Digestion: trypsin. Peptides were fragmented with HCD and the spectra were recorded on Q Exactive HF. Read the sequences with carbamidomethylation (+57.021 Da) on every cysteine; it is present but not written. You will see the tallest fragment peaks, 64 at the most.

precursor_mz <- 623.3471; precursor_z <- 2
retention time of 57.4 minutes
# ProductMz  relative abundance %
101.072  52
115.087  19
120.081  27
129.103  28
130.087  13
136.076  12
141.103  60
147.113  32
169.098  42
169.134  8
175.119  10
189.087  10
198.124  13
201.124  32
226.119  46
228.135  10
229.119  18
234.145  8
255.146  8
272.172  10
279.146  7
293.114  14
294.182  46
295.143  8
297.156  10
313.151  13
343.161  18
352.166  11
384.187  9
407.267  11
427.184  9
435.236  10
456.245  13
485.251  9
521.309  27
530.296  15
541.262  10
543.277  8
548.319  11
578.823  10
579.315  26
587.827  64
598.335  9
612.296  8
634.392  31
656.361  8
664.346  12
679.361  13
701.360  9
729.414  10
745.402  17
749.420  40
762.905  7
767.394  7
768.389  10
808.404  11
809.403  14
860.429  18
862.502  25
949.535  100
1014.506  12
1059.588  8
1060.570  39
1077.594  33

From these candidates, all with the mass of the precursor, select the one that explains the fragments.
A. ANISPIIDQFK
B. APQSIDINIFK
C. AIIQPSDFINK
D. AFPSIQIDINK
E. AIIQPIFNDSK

B, peptide APQSIDINIFK.

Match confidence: 99%
Fragment assignments: 101.072 [imm Q], 120.081 [imm F], 129.103 [y1-H2O], 130.087 [y1-NH3], 141.103 [a2], 147.113 [y1], 169.098 [b2], 198.124 [PQ-CO internal], 201.124 [SI internal], 226.119 [PQ internal], 228.135 [IN internal], 229.119 [ID internal], 279.146 [b3-H2O], 294.182 [y2], 295.143 [PQS-H2O internal], 297.156 [b3], 313.151 [PQS internal], 343.161 [DIN internal], 384.187 [b4], 407.267 [y3], 456.245 [IDIN internal], 521.309 [y4], 530.296 [y9-H2O++], 541.262 [PQSID internal], 578.823 [y10-H2O++], 579.315 [y10-NH3++], 587.827 [y10++], 612.296 [b6], 634.392 [y5], 749.420 [y6], 862.502 [y7], 949.535 [y8], 1059.588 [y9-H2O], 1060.570 [y9-NH3], 1077.594 [y9]